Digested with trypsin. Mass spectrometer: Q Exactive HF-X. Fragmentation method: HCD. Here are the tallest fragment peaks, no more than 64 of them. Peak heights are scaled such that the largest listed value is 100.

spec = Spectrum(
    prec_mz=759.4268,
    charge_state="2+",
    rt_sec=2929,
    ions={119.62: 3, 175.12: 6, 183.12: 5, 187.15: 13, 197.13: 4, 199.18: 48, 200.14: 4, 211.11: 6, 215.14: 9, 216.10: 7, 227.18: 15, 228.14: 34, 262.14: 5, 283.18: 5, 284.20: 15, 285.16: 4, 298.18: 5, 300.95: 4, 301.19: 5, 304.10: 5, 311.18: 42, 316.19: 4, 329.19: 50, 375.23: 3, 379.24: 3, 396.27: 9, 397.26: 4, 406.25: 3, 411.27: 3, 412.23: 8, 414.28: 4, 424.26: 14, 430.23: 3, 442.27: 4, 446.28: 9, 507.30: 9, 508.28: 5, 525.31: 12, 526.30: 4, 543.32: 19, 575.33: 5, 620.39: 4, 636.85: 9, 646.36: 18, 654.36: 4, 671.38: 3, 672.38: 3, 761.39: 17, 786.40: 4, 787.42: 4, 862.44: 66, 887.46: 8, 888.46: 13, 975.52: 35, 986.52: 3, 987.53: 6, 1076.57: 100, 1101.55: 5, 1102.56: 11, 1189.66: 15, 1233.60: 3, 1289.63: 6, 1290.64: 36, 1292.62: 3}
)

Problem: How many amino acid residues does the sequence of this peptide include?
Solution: The peptide is 14 residues long.

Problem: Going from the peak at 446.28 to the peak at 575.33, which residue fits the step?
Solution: The separation is 129.05, consistent with glutamate (E) at residue mass 129.04.

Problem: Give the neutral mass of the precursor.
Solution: A neutral mass of 1516.839 Da follows from (m/z − 1.00728) × 2.

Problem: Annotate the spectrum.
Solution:
1076.57 → y(10)
862.44 → y(8)
329.19 → b(3)
311.18 → b(3)-H2O
975.52 → y(9)
228.14 → b(2)
543.32 → b(5)
646.36 → y(6)
761.39 → y(7)
1189.66 → y(11)
424.26 → b(4)-H2O
187.15 → TI-CO internal
525.31 → b(5)-H2O
636.85 → y(12)-H2O++
215.14 → TI internal
446.28 → y(4)
216.10 → NT internal
175.12 → y(1)
211.11 → b(2)-NH3
298.18 → TIT-H2O internal
575.33 → y(5)
301.19 → a(3)
316.19 → TIT internal
414.28 → a(4)
442.27 → b(4)
197.13 → TI-H2O internal
200.14 → a(2)
430.23 → NTIT internal

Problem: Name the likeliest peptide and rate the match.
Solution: LNTITITDAETAVR, confident
Looks chimeric with: IIGMDVTDQPALDK (2+, m/z 758.40): b(2) 227.18, y(2) 262.14, b(3) 284.20, y(3) 375.23, y(6) 671.38, y(8) 887.46, y(9) 986.52, y(10) 1101.55